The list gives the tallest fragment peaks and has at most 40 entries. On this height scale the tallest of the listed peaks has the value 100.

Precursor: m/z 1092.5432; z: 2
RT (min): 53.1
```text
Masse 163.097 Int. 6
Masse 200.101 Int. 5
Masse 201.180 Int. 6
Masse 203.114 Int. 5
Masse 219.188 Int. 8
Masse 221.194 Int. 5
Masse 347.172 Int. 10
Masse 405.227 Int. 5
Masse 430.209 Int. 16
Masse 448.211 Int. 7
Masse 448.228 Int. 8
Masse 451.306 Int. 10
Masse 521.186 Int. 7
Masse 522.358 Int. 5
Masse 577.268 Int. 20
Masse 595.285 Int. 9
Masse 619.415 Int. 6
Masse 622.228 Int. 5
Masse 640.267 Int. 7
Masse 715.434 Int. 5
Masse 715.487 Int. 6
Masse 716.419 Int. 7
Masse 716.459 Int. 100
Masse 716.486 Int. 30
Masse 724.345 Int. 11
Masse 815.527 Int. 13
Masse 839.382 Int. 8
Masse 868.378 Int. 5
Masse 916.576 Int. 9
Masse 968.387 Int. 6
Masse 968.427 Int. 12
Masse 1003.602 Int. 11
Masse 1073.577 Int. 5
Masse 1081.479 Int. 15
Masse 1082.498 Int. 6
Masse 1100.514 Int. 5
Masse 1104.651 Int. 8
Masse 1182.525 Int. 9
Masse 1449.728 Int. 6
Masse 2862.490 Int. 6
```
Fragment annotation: 522.358 -> y2, 619.415 -> y3, 716.459 -> y4, 815.527 -> y5, 916.576 -> y6, 1003.602 -> y7, 1104.651 -> y8, 521.186 -> FEDE internal
Best candidate: (+42.01)-GVFTFEDEITSTVPPAK(+304.21)
Match confidence: high, 90%
Not ruled out: none found
Elemental formula: C93[13C]7H154N21[15N]O32; Bonds covered: 7 of 16; From protein: Ara h 8 allergen (Q6VT83); Observed mass: 2183.072 Da; Order taken from the database: G1-I9, A16-K17

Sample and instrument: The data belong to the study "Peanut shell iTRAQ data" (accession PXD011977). Source organism: Arachis hypogaea. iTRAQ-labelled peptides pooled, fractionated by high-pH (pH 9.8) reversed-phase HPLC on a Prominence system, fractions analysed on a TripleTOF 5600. The sample: run type: fraction series; material: shell; extract: high-pH reversed-phase peptide fraction; itraq channels: mixed treatment conditions. Proteolysis: trypsin. The instrument used was TripleTOF 5600.